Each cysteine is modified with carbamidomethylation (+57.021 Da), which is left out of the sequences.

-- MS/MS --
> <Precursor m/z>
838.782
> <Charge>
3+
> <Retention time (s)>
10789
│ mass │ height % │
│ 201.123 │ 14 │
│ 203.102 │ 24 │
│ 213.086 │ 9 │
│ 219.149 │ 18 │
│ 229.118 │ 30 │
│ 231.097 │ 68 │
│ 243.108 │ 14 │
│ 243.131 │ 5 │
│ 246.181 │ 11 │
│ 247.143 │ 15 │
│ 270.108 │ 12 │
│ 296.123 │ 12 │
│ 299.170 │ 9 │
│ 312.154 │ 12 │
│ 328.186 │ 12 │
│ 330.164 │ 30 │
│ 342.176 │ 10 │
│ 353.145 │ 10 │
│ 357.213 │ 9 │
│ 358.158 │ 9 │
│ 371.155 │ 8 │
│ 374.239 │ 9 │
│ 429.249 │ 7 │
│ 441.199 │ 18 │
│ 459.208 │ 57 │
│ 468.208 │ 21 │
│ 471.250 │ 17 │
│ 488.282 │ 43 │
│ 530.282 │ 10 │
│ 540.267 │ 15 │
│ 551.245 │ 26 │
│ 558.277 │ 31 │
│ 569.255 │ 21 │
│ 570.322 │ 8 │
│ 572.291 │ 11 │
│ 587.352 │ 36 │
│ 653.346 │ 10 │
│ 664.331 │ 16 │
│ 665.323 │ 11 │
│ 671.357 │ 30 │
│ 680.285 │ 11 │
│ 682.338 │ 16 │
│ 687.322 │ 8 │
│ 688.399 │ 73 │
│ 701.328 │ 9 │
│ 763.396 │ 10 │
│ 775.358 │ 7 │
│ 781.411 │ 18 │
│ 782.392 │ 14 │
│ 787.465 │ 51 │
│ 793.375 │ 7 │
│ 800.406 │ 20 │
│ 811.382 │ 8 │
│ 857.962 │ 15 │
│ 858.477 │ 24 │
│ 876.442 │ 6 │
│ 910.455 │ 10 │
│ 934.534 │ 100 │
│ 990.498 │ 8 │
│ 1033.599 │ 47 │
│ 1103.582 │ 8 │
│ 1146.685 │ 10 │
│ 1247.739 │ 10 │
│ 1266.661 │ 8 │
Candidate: TEVEVLEPTGPDTLVFVTVNQVK (very strong, 99%)
Chemical formula: C113H184N26O38; Explained intensity: 79%; From protein: Probable ATP-binding component of ABC transporter (PA3187, Q9HZ51); Position in protein: 304-326; Organism: Pseudomonas aeruginosa; Precursor neutral mass: 2513.324 Da; Order taken from the database: T1-E2, P8-D12, V22-K23
What each peak is: 934.534 (y8) | 688.399 (y6) | 231.097 (b2) | 459.208 (b4) | 787.465 (y7) | 1033.599 (y9) | 488.282 (y4) | 587.352 (y5) | 558.277 (b5) | 671.357 (b6) | 330.164 (b3) | 229.118 (int. EV) | 203.102 (a2) | 569.255 (int. PTGPDT) | 468.208 (int. PTGPD) | 800.406 (b7) | 219.149 (int. VF-CO) | 441.199 (b4-H2O) | 471.250 (y4-NH3) | 540.267 (b5-H2O) | 857.962 (y16++) | 247.143 (int. VF) | 782.392 (b7-H2O) | 243.108 (int. NQ) | 201.123 (int. VT) | 328.186 (int. VEV) | 312.154 (b3-H2O) | 270.108 (int. GPD) | 246.181 (y2) | 342.176 (int. VNQ) | 1146.685 (y10) | 1247.739 (y11) | 530.282 (a5) | 653.346 (b6-H2O) | 358.158 (int. EVE) | 213.086 (b2-H2O) | 374.239 (y3) | 357.213 (y3-NH3) | 371.155 (int. TGPD) | 570.322 (y5-NH3) | 243.131 (int. LE)

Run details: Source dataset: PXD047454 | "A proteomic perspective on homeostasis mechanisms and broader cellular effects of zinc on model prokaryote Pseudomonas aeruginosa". Derived from Pseudomonas aeruginosa PAO1. Conditions of this sample: material: cells; medium: M9 minimal medium; time: 16 h (mid-log phase). Protease: trypsin. Analysis was carried out on Q Exactive.